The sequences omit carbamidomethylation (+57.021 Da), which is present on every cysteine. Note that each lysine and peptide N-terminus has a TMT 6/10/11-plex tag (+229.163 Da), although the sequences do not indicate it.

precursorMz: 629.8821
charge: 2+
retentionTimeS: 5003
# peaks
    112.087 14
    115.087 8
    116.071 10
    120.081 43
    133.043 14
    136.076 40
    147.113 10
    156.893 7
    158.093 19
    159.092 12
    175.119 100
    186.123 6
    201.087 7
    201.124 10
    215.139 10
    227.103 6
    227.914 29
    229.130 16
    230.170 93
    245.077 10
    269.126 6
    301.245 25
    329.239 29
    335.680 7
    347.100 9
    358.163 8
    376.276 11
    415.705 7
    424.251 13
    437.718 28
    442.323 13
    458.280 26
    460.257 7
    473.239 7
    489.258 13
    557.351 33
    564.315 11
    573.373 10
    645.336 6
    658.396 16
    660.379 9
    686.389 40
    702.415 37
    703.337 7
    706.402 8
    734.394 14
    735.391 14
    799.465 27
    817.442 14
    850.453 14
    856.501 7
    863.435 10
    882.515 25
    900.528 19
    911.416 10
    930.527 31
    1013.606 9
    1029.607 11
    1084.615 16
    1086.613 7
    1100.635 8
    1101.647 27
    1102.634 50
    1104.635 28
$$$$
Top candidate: VLDELTLAR
Conf.: 99%
PTMs: only the fixed ones
Elemental formula: C53[13C]4H100N13[15N]O17
Theoretical neutral mass: 1257.7495 Da
Precursor mass error: +0.1 ppm
Explained intensity: 46%
Bond coverage: 7 of 8
Neutral mass: 1257.750 Da
Fragment annotation: immonium R-17 112.087, y(1)-17 158.093, y(1) 175.119, y(2)-17 229.130, intact tag 230.170, a(1) 301.245, b(1) 329.239, LDE internal 358.163, b(2) 442.323, b(3) 557.351, y(5) 573.373, a(4) 658.396, b(4) 686.389, y(6) 702.415, y(7) 817.442, b(6)-18 882.515, b(6) 900.528, y(8) 930.527, b(7) 1013.606

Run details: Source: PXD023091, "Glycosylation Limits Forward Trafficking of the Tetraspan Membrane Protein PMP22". Organism of origin: Homo sapiens. Conditions of this sample: strain: HEK293; material: cell lysate; treatment: anti-myc co-immunoprecipitation (PMP22 bait); extract: anti-myc immunoprecipitate; method: TMT 6-plex, MudPIT LC-MS/MS. Digestion was done with trypsin. Method used for fragmentation: HCD.